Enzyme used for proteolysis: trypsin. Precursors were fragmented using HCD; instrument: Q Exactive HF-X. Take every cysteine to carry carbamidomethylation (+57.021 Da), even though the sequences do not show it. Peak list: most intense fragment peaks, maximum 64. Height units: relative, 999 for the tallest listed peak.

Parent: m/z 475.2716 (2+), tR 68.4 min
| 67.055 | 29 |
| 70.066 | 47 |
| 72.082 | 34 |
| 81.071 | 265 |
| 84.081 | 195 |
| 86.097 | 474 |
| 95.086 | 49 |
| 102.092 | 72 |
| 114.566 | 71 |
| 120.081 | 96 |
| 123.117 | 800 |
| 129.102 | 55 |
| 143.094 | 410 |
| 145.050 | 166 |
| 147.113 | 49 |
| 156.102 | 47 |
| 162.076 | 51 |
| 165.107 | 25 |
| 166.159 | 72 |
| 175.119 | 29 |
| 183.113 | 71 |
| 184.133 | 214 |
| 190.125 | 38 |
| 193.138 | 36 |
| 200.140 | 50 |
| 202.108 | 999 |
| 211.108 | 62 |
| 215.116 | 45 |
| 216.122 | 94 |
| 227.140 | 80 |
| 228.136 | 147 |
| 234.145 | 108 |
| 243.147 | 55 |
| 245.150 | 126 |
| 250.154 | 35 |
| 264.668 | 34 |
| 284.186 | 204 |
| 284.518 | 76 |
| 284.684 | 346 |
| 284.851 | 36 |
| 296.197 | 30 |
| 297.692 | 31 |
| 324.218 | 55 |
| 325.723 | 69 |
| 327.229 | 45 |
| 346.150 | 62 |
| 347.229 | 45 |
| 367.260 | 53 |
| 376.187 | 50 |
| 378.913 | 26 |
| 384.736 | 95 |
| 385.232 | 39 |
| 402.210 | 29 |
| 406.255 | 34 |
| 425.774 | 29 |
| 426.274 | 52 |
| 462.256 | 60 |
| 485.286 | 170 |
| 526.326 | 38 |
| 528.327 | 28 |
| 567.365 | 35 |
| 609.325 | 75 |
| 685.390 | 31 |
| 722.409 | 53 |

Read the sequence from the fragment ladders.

The precursor ion (m/z 475.2716, charge 2+) has a neutral mass of 948.529 Da.

In the y series, reading runs from the C-terminus and begins at water plus a proton (19.018):
y1 147.113: +128.095 = K
y2 234.145: +87.032 = S
y3 347.229: +113.084 = L/I
y4 462.256: +115.027 = D
y5 609.325: +147.069 = F
y6 722.409: +113.084 = L/I
Step from the final y ion to the whole peptide (MH+): 227.13 = a gap that could be A + R, or L/I + N, or Q + V

Sequence with mass gaps: [227.13 Da]LFDLSK. Any L could be I.

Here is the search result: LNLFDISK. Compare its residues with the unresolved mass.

227.13 Da is LN, whose residues add up to 227.127.
Peptide mass: 948.528 Da (calculated).

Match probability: 0.99
Ions assigned: 84.08 [imm(K-17)]; 86.10 [imm(L/I)]; 120.08 [imm(F)]; 129.10 [y1-18]; 147.11 [y1]; 200.14 [a2]; 211.11 [b2-17]; 228.14 [b2]; 234.15 [y2]; 347.23 [y3]; 462.26 [y4]; 609.33 [y5]; 722.41 [y6]